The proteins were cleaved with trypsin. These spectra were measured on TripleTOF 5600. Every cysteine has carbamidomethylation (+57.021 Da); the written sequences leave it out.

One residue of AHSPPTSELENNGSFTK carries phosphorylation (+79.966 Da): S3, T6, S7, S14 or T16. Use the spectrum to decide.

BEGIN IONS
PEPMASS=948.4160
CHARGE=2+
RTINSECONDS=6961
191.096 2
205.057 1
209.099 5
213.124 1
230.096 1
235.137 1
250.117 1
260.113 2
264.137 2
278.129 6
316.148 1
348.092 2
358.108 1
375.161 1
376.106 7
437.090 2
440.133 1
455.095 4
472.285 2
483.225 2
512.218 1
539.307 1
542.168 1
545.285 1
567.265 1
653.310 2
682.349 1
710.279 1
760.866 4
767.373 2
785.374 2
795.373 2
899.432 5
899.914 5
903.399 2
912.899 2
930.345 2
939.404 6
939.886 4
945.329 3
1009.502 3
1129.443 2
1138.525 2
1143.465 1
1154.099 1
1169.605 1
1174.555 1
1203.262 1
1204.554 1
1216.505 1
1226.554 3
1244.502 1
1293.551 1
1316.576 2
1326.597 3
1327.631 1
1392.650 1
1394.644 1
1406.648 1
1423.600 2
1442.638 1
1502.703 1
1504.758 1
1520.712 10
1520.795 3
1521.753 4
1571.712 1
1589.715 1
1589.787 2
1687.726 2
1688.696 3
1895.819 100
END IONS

The modification is located at S3, i.e. AHS[+79.9663]PPTSELENNGSFTK. The fragment evidence, b(3) at 376.106, y(14) 2+ at 760.866 and y(14) at 1520.712, agrees with S3 but not with T6. When tested against b(3) at 376.106, y(14) 2+ at 760.866 and y(14) at 1520.712, the placement at S3 holds and the placement at S7 does not. There is a fit between b(3) at 376.106, y(14) 2+ at 760.866 and y(14) at 1520.712 and S3, and none between b(3) at 376.106, y(14) 2+ at 760.866 and y(14) at 1520.712 and S14.

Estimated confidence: very strong
Ion assignments: 767.373: y(7), 1009.502: y(9), 1138.525: y(10), 1326.597: y(12), 1520.712: y(14), 760.866: y(14) 2+, 1687.726: y(15), 912.899: y(16) 2+, 209.099: b(2), 376.106: b(3), 1129.443: b(10), 1406.648: y(13)-NH3, 1502.703: y(14)-H2O, 1589.715: y(15)-H3PO4, 795.373: y(15)-H3PO4 2+, 191.096: b(2)-H2O, 278.129: b(3)-H3PO4, 1316.576: b(13)-H3PO4, 899.432: prec-H3PO4 2+, 939.404: prec-H2O 2+, 939.886: prec-NH3 2+, 1895.819: prec